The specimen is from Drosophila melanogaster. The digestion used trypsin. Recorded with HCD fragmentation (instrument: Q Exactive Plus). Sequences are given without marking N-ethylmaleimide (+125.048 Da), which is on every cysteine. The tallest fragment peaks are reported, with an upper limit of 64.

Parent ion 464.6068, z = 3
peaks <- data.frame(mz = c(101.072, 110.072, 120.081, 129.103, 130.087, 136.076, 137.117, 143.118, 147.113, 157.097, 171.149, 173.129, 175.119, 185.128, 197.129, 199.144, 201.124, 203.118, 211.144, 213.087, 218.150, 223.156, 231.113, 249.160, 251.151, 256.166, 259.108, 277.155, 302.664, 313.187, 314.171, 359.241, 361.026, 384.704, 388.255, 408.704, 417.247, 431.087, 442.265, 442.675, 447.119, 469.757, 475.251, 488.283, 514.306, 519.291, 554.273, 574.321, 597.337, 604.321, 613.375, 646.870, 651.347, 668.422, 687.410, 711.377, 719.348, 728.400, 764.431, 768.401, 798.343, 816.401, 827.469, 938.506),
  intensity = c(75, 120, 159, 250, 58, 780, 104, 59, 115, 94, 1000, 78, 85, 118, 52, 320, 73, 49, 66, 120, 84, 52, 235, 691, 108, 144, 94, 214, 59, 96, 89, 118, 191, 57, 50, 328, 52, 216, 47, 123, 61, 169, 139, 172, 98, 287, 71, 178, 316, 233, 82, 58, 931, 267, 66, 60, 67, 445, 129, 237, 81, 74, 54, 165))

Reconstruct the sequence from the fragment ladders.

Precursor: m/z 464.6068; charge: 3+; neutral mass: 1390.799 Da.

y ladder, read from the C-terminal end, beginning with water plus a proton (19.018):
y1 147.113: +128.095 = K
y2 218.150: +71.037 = A
y4 388.255: +170.105 = a gap that may be A + V, or G + L/I (this step gives no order)
y 574.321: +186.066 = a gap that may be W, or A + D, or E + G (this step gives no order)
y 711.377: +137.056 = H
y 768.401: +57.024 = G
y 938.506: +170.105 = a gap that may be A + V, or G + L/I (this step gives no order)
From: last y ion; to: whole peptide (MH+); difference: 453.30 = a gap of unknown composition

b series, N-terminal residue first, counted from a proton (1.007):
b2 199.144: +198.137 = maybe V + V
b3 256.166: +57.022 = G

Across the two ladders, b 256.166 to the complement of y 938.506: 198.14 = maybe V + V

From these steps alone: {198.137}G{198.14}{170.105}GH{186.066}{170.105}AK.

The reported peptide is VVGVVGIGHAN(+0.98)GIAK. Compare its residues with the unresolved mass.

198.137 Da is VV, whose residues add up to 198.137.
198.14 Da is VV, whose residues add up to 198.137.
170.105 Da is GI, whose residues add up to 170.106.
186.066 Da is AN(+0.98), whose residues add up to 186.064.
170.105 Da is GI, whose residues add up to 170.106.
Total: 1390.793 Da calculated, 1390.799 Da from the precursor.

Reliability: 0.95
Assigned peaks:
110.072: imm(H)
129.103: y_1-H2O
130.087: y_1-NH3
147.113: y_1
171.149: a_2
199.144: b_2
201.124: y_2-NH3
218.150: y_2
256.166: b_3
313.187: int GVVG
384.704: y_8(2+)
388.255: y_4
469.757: y_10(2+)
519.291: y_11(2+)
574.321: y_6
597.337: y_13(2+)
646.870: y_14(2+)
711.377: y_7
768.401: y_8
938.506: y_10